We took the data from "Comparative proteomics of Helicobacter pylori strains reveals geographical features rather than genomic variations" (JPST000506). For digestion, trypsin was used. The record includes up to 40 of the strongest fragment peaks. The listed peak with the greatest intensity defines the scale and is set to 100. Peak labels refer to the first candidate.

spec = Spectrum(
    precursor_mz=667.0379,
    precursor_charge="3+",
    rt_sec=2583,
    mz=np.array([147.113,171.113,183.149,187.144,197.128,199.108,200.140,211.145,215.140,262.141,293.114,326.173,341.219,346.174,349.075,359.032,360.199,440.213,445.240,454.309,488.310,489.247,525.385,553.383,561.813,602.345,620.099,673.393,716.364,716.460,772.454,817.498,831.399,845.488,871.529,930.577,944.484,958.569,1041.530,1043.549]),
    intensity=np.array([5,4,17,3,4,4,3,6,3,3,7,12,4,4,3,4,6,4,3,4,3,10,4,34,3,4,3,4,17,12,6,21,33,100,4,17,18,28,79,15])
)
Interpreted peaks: y3 +NAR = 360.199, y4 +E = 489.247, y6 +NL = 716.364, y7 +D = 831.399, y8 +L = 944.484, y9 +P = 1041.530, b4 = 454.309, b5 +V = 553.383, b7 +YE = 845.488, b8 +I = 958.569, a5 = 525.385, a7 = 817.498, a8 = 930.577, internal-IP-CO = 183.149, internal-IP = 211.145, internal-YE = 293.114, internal-PLD = 326.173, internal-PLDN = 440.213
Match: RLALVYEIPLDNLENAR 99%
Chemical formula: C89H147N25O27 | Precursor error: +1.0 ppm | Matched intensity: 81% | Cleavages seen: 9 of 16 | Precursor neutral mass: 1998.092 Da | Order not fixed by the main ion series: R1-L4, Y6-E7, N12-L13, N15-R17